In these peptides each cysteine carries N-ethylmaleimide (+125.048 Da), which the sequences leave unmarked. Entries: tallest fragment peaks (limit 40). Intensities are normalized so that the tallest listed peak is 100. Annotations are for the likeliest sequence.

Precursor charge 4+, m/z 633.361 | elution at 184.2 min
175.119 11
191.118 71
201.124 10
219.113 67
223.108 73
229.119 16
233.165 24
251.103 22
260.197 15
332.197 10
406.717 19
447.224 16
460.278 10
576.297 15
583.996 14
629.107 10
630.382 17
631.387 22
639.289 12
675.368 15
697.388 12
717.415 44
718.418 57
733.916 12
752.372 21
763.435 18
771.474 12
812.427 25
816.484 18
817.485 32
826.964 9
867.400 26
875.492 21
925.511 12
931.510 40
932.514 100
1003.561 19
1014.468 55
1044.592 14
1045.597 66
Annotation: 576.30 y6, 675.37 y7 +V, 812.43 y8 +H, 406.72 y8^2, 925.51 y9 +L, 733.92 y14^2, 826.96 y16^2 +SV, 875.49 y17^2 +P, 584.00 y17^3, 763.44 y22^3, 697.39 b13^2, 201.12 y2-17, 629.11 precursor-17^4
Top hit: KNPLKAEPSVTIDVLLHVSEAAAK [0.90]
Matched intensity: 18%
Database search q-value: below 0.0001
Residues whose order the peaks leave open: K1-N2, P3-E7, S9-V10, T11-D13, V14-L15, S19-K24

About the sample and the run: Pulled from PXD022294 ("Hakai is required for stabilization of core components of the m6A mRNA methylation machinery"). The material is from Drosophila melanogaster. Sample conditions: strain: S2R+; material: cells; genotype: control knockdown (lacZ dsRNA). The proteins were cleaved with trypsin. The instrument was Q Exactive Plus, and the fragmentation method was HCD.